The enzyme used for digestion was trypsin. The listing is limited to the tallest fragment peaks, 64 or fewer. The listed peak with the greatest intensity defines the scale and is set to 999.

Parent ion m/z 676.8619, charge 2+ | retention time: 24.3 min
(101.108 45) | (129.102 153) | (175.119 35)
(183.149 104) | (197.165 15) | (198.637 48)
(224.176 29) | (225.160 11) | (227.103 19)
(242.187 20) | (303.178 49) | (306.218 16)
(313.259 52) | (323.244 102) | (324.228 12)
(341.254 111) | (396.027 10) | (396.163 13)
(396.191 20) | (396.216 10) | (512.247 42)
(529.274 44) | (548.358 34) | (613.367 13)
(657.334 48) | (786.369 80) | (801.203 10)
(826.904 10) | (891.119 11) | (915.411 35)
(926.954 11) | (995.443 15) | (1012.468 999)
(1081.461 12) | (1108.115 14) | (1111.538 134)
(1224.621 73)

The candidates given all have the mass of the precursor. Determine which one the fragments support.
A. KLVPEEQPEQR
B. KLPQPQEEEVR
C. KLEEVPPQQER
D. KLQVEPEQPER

A, namely KLVPEEQPEQR.

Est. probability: 0.99
What each peak is: 101.108: a1 | 175.119: y1 | 224.176: b2-H2O | 225.160: b2-NH3 | 227.103: internal-PE | 242.187: b2 | 303.178: y2 | 313.259: a3 | 323.244: b3-H2O | 324.228: b3-NH3 | 341.254: b3 | 512.247: y4-NH3 | 529.274: y4 | 657.334: y5 | 786.369: y6 | 915.411: y7 | 995.443: y8-NH3 | 1012.468: y8 | 1111.538: y9 | 1224.621: y10